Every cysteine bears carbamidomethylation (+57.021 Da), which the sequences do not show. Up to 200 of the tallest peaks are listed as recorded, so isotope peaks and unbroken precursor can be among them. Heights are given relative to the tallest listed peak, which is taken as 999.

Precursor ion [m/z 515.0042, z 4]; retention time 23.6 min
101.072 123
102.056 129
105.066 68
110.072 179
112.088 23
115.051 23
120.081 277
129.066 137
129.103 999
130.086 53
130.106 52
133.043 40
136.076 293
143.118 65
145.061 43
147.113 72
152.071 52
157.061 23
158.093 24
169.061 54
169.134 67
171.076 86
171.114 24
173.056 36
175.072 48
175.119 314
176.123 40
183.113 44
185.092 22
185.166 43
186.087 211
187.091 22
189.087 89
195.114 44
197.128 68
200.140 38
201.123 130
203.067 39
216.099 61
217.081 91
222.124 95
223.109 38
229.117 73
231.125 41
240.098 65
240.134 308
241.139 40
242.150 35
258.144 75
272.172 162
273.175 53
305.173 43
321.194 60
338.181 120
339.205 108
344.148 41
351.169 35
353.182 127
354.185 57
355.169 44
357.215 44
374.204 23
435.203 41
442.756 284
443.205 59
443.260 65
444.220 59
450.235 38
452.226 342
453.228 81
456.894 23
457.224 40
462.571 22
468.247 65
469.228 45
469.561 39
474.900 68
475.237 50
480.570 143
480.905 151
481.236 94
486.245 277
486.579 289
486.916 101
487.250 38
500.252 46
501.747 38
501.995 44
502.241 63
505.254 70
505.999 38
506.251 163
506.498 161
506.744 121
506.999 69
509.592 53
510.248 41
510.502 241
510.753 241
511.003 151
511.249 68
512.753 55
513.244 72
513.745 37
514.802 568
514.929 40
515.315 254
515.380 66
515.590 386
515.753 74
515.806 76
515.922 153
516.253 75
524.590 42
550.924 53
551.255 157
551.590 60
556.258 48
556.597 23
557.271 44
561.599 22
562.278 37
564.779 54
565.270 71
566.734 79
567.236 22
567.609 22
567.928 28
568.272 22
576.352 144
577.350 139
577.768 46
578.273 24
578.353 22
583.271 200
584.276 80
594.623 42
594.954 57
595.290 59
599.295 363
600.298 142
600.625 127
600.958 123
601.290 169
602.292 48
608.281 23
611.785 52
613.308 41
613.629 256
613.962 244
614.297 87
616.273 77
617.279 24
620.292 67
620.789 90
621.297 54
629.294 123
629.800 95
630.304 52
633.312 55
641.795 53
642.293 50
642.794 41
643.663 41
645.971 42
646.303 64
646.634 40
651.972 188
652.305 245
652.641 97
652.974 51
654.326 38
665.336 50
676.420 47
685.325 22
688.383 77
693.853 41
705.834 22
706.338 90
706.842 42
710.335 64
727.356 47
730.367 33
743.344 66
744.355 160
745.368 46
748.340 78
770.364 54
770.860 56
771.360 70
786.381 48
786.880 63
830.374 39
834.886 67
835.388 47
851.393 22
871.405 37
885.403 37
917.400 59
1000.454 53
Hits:
* EKVEDAKEKEGSQFNYR, probability 0.99
Mods: none
Explained intensity: 35%
Species: Homo sapiens
Precursor neutral mass: 2055.988 Da
Fragment assignments:
m/z 101.072: imm Q
m/z 102.056: a1
m/z 112.088: imm R-NH3
m/z 120.081: imm F
m/z 136.076: imm Y
m/z 158.093: y1-NH3
m/z 175.119: y1
m/z 176.123: y1 isotope
m/z 240.134: b2-H2O
m/z 241.139: b2-H2O isotope
m/z 258.144: b2
m/z 338.181: y2
m/z 339.205: b3-H2O
m/z 344.148: internal VED
m/z 353.182: b9+++
m/z 357.215: b3
m/z 435.203: y3-NH3
m/z 444.220: b12+++
m/z 452.226: y3
m/z 453.228: y3 isotope
m/z 462.571: y11+++
m/z 468.247: b4-H2O
m/z 469.228: b4-NH3
m/z 486.245: y12+++
m/z 486.579: y12+++ isotope
m/z 486.916: y12+++ 2nd isotope
m/z 487.250: y12+++ 3rd isotope
m/z 510.502: precursor-H2O++++
m/z 510.753: precursor-NH3++++
m/z 511.003: precursor-NH3++++ isotope
m/z 511.249: precursor-NH3++++ 2nd isotope
m/z 524.590: y13+++
m/z 556.258: y9-NH3++
m/z 564.779: y9++
m/z 567.609: y14+++
m/z 583.271: b5-H2O
m/z 584.276: b5-H2O isotope
m/z 599.295: y4
m/z 600.298: y4 isotope
m/z 600.625: y15+++
m/z 600.958: y15+++ isotope
m/z 601.290: b5
m/z 602.292: b5 isotope
m/z 613.308: b11-H2O++
m/z 620.292: y10-H2O++
m/z 620.789: y10-NH3++
m/z 629.294: y10++
m/z 629.800: y10++ isotope
m/z 630.304: y10++ 2nd isotope
m/z 710.335: y5-NH3
m/z 727.356: y5
m/z 786.381: y13++
m/z 786.880: y13++ isotope
m/z 851.393: b15-H2O++
m/z 871.405: y7
m/z 1000.454: y8

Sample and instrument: The sample was prepared from Homo sapiens. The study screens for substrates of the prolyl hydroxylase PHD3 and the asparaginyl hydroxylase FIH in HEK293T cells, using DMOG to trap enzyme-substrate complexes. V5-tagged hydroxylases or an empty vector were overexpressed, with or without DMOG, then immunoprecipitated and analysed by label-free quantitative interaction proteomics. Sample details: strain: HEK293T; medium: DMEM with 10% fetal calf serum and 2 mM glutamine; method: Q Exactive, HCD, label-free. The digesting enzyme was trypsin. The fragmentation method was HCD.